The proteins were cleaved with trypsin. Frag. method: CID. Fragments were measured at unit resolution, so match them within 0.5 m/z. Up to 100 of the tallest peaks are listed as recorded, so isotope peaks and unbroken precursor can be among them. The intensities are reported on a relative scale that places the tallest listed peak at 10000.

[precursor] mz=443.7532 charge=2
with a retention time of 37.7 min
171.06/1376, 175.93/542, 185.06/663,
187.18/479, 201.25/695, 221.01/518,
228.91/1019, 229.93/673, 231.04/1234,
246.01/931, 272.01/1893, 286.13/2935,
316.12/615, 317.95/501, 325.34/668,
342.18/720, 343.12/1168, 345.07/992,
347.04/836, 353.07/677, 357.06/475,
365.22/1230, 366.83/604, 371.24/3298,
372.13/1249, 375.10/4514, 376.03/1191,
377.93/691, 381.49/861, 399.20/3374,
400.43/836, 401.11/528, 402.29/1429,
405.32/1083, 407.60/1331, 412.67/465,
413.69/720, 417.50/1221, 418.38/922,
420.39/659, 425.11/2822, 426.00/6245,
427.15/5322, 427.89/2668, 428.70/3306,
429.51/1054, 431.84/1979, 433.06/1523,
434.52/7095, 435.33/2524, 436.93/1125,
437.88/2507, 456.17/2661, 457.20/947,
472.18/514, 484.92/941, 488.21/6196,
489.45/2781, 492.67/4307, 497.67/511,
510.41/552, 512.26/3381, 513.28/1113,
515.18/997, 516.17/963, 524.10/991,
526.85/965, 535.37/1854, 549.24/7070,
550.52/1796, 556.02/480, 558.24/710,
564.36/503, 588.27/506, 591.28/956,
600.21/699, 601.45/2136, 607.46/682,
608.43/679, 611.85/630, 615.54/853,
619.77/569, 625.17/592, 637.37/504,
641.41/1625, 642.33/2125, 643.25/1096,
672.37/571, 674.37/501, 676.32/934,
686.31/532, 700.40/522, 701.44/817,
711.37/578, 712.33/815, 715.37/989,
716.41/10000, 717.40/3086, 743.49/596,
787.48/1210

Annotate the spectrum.
y2: 246.01
y3: 375.10
y4: 488.21
y5: 601.45
y6: 716.41
y7: 787.48
b2: 171.06
b3: 286.13
b4: 399.20
b5: 512.26
b6: 641.41
b7: 712.33
p-H2O^2: 434.52
y3 isotope: 376.03
b5 isotope: 513.28
y6 isotope: 717.40

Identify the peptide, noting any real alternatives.
1) VADLLEAR, 0.99

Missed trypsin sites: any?
No missed sites.